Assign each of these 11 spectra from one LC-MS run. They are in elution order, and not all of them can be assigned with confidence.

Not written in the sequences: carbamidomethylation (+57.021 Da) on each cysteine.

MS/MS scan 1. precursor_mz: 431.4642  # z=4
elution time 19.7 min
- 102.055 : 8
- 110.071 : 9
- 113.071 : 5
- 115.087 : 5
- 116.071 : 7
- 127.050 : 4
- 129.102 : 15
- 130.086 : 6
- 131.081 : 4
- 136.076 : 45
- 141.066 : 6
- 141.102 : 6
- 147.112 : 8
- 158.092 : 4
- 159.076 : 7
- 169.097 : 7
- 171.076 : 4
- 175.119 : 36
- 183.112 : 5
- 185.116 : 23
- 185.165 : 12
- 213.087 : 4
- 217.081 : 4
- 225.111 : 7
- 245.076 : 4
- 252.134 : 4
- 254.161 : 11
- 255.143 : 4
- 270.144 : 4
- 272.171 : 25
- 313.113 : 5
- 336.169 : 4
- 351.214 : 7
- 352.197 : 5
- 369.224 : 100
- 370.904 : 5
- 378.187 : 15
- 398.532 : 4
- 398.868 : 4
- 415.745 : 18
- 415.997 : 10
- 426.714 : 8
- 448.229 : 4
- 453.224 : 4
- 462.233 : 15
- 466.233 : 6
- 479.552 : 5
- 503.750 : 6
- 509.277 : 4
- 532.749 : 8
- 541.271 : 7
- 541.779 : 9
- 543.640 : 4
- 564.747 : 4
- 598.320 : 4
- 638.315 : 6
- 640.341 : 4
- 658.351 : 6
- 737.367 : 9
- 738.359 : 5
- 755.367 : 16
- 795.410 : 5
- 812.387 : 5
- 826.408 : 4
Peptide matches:
1. RPKEEDPATGTGDPPR | high, 99%
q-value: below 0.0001
Protein match: Ubiquitin carboxyl-terminal hydrolase 5 (USP5, P45974)
Taxon: Homo sapiens
Order not shown by the fragments: R1-P2, K3-E5, T9-T11, G12-D13
Peak assignments: imm(E) (102.055); TG-CO internal (131.081); TG-H2O internal (141.066); PA-CO internal (141.102); y1-NH3 (158.092); TG internal (159.076); PA internal (169.097); y1 (175.119); y3^2+ (185.116); DP internal (213.087); ED-CO internal (217.081); ED internal (245.076); PAT-H2O internal (252.134); b2 (254.161); y2-NH3 (255.143); PAT internal (270.144); y2 (272.171); y3-H2O (351.214); y3-NH3 (352.197); y3 (369.224); b6^2+ (378.187); b7^2+ (426.714); b8-H2O^2+ (453.224); b8^2+ (462.233); b9-H2O^2+ (503.750); b10-NH3^2+ (532.749); y5 (541.271); b5 (640.341); b6 (755.367)

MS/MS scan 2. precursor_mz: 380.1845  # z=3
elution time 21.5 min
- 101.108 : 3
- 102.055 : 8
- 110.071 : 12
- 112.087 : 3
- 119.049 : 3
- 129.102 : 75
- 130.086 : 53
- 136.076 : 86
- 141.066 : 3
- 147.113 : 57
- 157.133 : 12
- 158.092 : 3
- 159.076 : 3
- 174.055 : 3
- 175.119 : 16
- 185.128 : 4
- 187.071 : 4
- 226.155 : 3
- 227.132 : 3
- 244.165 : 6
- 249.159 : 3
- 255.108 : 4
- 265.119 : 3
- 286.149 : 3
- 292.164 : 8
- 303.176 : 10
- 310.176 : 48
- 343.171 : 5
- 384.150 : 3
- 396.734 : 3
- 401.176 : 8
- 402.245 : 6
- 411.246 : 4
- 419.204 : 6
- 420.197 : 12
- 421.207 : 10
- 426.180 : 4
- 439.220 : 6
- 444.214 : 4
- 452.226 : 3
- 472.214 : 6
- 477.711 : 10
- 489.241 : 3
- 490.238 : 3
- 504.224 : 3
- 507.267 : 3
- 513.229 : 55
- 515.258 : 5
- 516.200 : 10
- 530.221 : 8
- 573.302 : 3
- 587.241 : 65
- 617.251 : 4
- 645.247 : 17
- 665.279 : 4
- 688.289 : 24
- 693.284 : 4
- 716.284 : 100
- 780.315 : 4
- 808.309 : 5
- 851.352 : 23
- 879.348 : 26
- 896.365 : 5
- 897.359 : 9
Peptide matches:
1. IADREDEYK | high, 99%
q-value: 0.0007
Protein match: Splicing factor 3B subunit 1 (SF3B1, O75533)
Taxon: Homo sapiens
Order not shown by the fragments: R4-D6
Peak assignments: imm(K) (101.108); imm(E) (102.055); imm(R-NH3) (112.087); y1-H2O (129.102); y1-NH3 (130.086); imm(Y) (136.076); y1 (147.113); a2 (157.133); b2 (185.128); y2-H2O (292.164); y2 (310.176); ADR internal (343.171); DRE internal (401.176); y6^2+ (420.197); y3-H2O (421.207); y3 (439.220); ADRE internal (472.214); y7^2+ (477.711); y8-H2O^2+ (504.224); y8^2+ (513.229); DRED internal (516.200); REDE internal (530.221); y5-H2O (665.279)

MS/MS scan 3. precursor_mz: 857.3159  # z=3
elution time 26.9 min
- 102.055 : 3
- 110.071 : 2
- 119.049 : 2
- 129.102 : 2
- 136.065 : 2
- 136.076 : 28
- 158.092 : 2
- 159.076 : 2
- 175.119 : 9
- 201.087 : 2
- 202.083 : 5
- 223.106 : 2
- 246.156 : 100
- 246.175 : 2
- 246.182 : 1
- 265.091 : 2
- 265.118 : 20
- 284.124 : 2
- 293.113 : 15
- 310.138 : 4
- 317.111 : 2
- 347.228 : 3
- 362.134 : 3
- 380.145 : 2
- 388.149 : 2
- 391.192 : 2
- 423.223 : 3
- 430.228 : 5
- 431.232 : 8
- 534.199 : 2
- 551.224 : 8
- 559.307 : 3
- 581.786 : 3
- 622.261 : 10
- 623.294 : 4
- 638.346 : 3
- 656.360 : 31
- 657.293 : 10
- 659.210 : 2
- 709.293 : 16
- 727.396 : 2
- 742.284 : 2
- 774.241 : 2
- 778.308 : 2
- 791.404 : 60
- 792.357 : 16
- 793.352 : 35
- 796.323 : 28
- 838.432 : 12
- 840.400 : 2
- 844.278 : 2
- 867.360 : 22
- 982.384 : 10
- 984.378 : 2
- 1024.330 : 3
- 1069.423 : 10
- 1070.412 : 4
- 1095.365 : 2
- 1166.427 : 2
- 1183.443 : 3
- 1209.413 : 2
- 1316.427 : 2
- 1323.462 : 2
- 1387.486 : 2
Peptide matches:
1. YESYGM(ox)HSDDDANSDASSACSER | high, 99%
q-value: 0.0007
Protein match: CLIP-associating protein 2 (CLASP2, O75122)
Taxon: Homo sapiens
Order not shown by the fragments: Y1-E2, Y4-D11, S21-E22
Peak assignments: imm(E) (102.055); imm(H) (110.071); imm(Y) (136.076); y1-NH3 (158.092); y1 (175.119); a2 (265.118); b2 (293.113); NSD internal (317.111); b3-H2O (362.134); b3 (380.145); y3 (391.192); y4-NH3 (534.199); y4 (551.224); y5 (622.261); y6 (709.293); y7-H2O (778.308); y7 (796.323); y8 (867.360); y9 (982.384); y10 (1069.423); y11-NH3 (1166.427); b11 (1316.427); b12 (1387.486)

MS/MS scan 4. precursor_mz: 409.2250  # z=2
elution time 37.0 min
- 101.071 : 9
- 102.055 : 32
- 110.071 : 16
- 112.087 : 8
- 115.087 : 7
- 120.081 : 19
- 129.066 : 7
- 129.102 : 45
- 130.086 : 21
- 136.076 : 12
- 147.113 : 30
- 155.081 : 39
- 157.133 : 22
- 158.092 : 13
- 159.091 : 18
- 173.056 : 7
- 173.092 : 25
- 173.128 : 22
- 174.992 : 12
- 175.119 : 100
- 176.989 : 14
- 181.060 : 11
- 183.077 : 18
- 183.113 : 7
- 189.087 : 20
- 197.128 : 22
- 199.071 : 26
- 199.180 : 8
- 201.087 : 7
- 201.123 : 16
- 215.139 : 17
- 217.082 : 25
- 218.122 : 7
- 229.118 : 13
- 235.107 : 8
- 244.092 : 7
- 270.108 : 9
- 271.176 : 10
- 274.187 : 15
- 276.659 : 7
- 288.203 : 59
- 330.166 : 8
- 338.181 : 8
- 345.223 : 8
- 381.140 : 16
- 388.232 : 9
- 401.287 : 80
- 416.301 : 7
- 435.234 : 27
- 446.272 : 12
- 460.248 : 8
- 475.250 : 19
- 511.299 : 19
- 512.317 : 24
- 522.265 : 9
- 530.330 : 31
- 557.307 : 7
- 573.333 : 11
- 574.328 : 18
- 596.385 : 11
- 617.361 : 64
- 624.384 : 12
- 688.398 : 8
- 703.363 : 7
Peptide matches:
1. EASELLR | high, 99%
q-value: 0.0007
Order not shown by the fragments: none
Peak assignments: a1 (102.055); imm(R-NH3) (112.087); y1-NH3 (158.092); a2 (173.092); y1 (175.119); b2-H2O (183.077); b2 (201.087); b3-H2O (270.108); y2-NH3 (271.176); y2 (288.203); SEL internal (330.166); y3 (401.287); y4-H2O (512.317); y4 (530.330); y5 (617.361); y6 (688.398)

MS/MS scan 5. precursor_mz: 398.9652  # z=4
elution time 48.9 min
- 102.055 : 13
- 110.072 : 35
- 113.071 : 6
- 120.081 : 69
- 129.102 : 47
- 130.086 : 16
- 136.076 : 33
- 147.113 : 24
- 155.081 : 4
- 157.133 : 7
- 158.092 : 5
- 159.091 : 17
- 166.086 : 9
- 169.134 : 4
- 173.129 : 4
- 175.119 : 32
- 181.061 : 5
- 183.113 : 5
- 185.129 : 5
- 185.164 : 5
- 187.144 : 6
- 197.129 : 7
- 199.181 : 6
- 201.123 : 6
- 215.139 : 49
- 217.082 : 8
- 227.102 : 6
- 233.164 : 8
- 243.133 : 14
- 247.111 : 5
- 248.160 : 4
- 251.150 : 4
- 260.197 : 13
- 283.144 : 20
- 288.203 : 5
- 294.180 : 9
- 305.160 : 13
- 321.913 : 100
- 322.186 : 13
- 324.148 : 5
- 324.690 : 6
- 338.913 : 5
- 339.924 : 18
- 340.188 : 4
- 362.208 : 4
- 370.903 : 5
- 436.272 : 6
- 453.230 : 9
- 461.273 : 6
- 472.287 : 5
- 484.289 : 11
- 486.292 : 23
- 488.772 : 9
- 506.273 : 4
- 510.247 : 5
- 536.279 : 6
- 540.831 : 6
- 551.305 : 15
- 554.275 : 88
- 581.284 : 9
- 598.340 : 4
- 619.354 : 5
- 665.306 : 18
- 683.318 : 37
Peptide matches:
1. VM(ox)ALWHQLHVNTK | fairly high, 90%
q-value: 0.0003
Protein match: Microtubule-actin cross-linking factor 1, isoforms 1/2/3/4/5 (MACF1, Q9UPN3)
Taxon: Homo sapiens
Order not shown by the fragments: V1-M2, A3-W5, H6-L8
Peak assignments: imm(H) (110.072); y1-H2O (129.102); y1-NH3 (130.086); y1 (147.113); imm(W) (159.091); b2-CH4SO (183.113); b2 (247.111); y2 (248.160); y3 (362.208); y4 (461.273); y8^2+ (488.772); y5 (598.340)

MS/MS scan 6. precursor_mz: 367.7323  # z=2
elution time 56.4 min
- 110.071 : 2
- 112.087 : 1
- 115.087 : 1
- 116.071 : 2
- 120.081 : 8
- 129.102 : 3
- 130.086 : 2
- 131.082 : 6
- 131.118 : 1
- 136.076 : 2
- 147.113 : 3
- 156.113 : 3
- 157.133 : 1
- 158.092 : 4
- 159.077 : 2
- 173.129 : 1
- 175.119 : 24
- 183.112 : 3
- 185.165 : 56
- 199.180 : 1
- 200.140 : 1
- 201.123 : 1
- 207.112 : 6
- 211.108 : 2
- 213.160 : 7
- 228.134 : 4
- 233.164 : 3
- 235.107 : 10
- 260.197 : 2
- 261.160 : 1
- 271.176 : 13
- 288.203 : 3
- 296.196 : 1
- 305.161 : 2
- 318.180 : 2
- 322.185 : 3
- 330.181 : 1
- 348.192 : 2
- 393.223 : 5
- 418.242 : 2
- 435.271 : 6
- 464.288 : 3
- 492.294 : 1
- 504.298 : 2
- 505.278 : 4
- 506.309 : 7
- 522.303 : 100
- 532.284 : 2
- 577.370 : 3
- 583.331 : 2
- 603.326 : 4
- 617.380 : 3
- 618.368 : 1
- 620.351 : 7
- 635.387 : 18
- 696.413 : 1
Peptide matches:
1. AAKGFLK | medium, 70%
Peak assignments: a2 (115.087); imm(F) (120.081); y1-H2O (129.102); y1-NH3 (130.086); y1 (147.113); y2 (260.197); b3 (271.176); y4 (464.288)

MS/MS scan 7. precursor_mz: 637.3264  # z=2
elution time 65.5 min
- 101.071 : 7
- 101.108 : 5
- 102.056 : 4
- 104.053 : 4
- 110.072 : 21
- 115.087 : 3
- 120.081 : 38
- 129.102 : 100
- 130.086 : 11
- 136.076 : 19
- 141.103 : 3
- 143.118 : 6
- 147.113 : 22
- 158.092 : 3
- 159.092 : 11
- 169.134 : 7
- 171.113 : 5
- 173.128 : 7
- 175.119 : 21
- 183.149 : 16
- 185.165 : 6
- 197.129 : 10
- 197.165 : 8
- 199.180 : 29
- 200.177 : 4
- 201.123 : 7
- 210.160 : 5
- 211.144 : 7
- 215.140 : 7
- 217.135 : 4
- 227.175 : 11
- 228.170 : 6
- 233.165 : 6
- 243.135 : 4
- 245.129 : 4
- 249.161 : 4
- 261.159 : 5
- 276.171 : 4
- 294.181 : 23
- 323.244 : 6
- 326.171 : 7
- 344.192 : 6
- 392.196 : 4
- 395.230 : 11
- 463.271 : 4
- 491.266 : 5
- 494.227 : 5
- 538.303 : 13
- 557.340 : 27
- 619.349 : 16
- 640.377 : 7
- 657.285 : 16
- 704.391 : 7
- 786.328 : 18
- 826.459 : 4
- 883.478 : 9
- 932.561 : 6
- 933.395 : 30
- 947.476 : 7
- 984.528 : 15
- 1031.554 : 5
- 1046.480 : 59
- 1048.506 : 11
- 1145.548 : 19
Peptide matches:
1. KVLFEYMMGR | high, 99%
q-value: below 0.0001
Protein match: Golgin subfamily A member 4 (GOLGA4, Q13439)
Taxon: Homo sapiens
Order not shown by the fragments: Y6-G9
Peak assignments: a1 (101.108); imm(E) (102.056); imm(M) (104.053); imm(F) (120.081); imm(Y) (136.076); y1-NH3 (158.092); y1 (175.119); a2 (200.177); b2-H2O (210.160); b2-NH3 (211.144); b2 (228.170); b3-H2O (323.244); y5 (657.285); y6 (786.328); y7 (933.395); y8 (1046.480); y9 (1145.548)

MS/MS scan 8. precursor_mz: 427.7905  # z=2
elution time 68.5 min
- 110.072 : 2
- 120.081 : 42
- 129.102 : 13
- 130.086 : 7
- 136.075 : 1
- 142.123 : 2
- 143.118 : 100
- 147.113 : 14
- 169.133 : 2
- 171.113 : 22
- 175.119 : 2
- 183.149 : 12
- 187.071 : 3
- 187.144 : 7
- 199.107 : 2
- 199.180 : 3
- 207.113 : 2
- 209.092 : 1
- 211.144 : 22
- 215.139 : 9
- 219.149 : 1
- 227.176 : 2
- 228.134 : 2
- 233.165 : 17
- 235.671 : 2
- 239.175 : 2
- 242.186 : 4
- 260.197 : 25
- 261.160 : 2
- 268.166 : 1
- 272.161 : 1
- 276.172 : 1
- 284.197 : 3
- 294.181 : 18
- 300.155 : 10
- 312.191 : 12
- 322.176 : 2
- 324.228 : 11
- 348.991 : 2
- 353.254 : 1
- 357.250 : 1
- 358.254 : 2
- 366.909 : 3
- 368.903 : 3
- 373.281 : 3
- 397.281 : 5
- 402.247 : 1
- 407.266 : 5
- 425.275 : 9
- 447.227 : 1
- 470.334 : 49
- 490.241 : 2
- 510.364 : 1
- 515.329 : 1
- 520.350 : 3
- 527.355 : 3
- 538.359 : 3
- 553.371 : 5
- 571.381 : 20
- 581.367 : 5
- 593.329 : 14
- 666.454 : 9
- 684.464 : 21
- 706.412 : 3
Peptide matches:
1. GLLTPIIK | high, 99%
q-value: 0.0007
Protein match: Pyruvate dehydrogenase protein X component, mitochondrial (PDHX, O00330)
Taxon: Homo sapiens
Order not shown by the fragments: G1-L2
Peak assignments: y1-H2O (129.102); y1-NH3 (130.086); a2 (143.118); y1 (147.113); b2 (171.113); PI-CO internal (183.149); LT-CO internal (187.144); TP internal (199.107); LL-CO internal (199.180); PI internal (211.144); LT internal (215.139); LL internal (227.176); y4^2+ (235.671); y2-H2O (242.186); y2 (260.197); b3 (284.197); LTP-H2O internal (294.181); LTP internal (312.191); PII internal (324.228); y3 (373.281); LLTP internal (425.275); y4 (470.334); y5-H2O (553.371); y5 (571.381); y6-H2O (666.454); y6 (684.464)

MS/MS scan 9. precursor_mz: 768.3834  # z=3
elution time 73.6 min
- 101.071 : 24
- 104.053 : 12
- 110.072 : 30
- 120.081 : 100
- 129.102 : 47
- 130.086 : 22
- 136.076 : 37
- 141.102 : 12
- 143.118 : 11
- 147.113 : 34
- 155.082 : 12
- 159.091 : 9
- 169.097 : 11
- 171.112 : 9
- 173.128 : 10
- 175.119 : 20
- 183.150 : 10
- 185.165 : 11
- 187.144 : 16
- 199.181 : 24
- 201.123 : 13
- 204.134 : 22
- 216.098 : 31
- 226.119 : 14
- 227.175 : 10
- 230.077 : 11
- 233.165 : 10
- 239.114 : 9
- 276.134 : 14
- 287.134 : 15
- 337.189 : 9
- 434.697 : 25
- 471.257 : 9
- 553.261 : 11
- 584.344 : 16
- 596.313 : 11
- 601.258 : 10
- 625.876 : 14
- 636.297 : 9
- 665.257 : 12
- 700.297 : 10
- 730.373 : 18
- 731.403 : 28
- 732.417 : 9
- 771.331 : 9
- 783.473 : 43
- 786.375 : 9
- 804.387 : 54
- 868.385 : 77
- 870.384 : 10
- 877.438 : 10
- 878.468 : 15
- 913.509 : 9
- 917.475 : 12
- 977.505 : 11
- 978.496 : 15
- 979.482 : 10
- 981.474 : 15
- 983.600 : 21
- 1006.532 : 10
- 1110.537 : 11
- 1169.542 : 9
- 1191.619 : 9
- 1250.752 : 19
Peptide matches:
1. KENVIFFQQGMLPAM(ox)SFDGK | high, 99%
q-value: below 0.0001
Protein match: UDP-N-acetylhexosamine pyrophosphorylase (UAP1, Q16222)
Taxon: Homo sapiens
Order not shown by the fragments: K1-V4, S16-D18
Peak assignments: imm(Q) (101.071); imm(M) (104.053); imm(F) (120.081); y1-H2O (129.102); y1-NH3 (130.086); y1 (147.113); y2 (204.134); y8^2+ (434.697); b4 (471.257); y5 (553.261); b5 (584.344); b10^2+ (596.313); y6-CH4SO (636.297); PAM(ox)SFD internal (665.257); y6 (700.297); b6 (731.403); y7 (771.331); y8-CH4SO (804.387); y8 (868.385); b7 (878.468); y9-CH4SO (917.475); y9 (981.474); b8 (1006.532); y11 (1169.542); b10 (1191.619)

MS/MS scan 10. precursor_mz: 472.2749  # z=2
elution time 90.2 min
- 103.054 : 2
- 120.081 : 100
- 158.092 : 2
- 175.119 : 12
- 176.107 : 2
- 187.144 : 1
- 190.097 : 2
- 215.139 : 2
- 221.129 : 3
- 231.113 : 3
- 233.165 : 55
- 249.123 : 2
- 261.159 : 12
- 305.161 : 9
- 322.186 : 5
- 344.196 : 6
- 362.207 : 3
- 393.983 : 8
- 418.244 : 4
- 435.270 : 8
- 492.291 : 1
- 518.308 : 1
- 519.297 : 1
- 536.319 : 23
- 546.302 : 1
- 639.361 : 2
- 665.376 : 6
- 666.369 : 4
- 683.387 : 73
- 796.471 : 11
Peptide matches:
1. FLFTLFR | high, 99%
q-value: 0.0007
Protein match: Ral GTPase-activating protein subunit alpha-2 (RALGAPA2, Q2PPJ7)
Taxon: Homo sapiens
Order not shown by the fragments: none
Peak assignments: imm(F) (120.081); y1-NH3 (158.092); y1 (175.119); TL-CO internal (187.144); TL internal (215.139); FT-CO internal (221.129); FT-H2O internal (231.113); a2 (233.165); FT internal (249.123); b2 (261.159); y2-NH3 (305.161); y2 (322.186); LFT-H2O internal (344.196); LFT internal (362.207); y3-NH3 (418.244); y3 (435.270); y4-H2O (518.308); y4-NH3 (519.297); y4 (536.319); y5-H2O (665.376); y5 (683.387); y6 (796.471)

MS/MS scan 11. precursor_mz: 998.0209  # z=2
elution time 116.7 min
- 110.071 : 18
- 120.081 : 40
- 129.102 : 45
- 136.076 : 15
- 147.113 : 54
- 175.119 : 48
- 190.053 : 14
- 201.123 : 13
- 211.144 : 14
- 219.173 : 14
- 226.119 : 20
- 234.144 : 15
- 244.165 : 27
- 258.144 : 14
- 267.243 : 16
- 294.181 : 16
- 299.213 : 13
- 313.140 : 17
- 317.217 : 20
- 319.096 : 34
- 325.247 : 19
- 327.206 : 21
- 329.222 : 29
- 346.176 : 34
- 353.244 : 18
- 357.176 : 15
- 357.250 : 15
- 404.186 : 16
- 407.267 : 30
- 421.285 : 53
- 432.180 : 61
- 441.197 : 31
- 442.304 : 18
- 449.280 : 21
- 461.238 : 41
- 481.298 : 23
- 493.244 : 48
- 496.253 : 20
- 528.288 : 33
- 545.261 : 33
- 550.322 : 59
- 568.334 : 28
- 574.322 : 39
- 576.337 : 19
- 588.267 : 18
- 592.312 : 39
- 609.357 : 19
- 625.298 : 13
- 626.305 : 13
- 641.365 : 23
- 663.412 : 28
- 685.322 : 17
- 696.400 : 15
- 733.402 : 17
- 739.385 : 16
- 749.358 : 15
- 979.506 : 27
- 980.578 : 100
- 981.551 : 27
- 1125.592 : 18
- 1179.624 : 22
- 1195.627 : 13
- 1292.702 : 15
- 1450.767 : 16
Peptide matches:
1. (ac)-M(ox)ELLSALSLGELALSFSR | fairly high, 90%
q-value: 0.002
Protein match: Trimeric intracellular cation channel type A (TMEM38A, Q9H6F2)
Taxon: Homo sapiens
Order not shown by the fragments: S5-A6, S8-L9, G10-L14, S15-S17
Peak assignments: imm(F) (120.081); y1 (175.119); b1 (190.053); SLG internal (258.144); b2 (319.096); a3 (404.186); b3 (432.180); y4 (496.253); b4 (545.261); y5-NH3 (592.312); b6-H2O (685.322); y9 (979.506); y11 (1179.624); y12 (1292.702); y14 (1450.767)

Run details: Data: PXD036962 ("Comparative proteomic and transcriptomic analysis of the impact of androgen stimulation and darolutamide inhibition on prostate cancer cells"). Sample: Homo sapiens. VCaP cells lysed in 5% SDS, trypsin digestion (S-trap), high-pH reverse phase fractionation into 6 fractions, 2 h nanoLC-MS/MS on Q Exactive Plus, label-free quantification with MaxQuant. Conditions of this sample: strain: VCaP; material: prostate cancer cell line. Protein cleavage by trypsin. Spectra were acquired by HCD fragmentation; the instrument was Q Exactive Plus.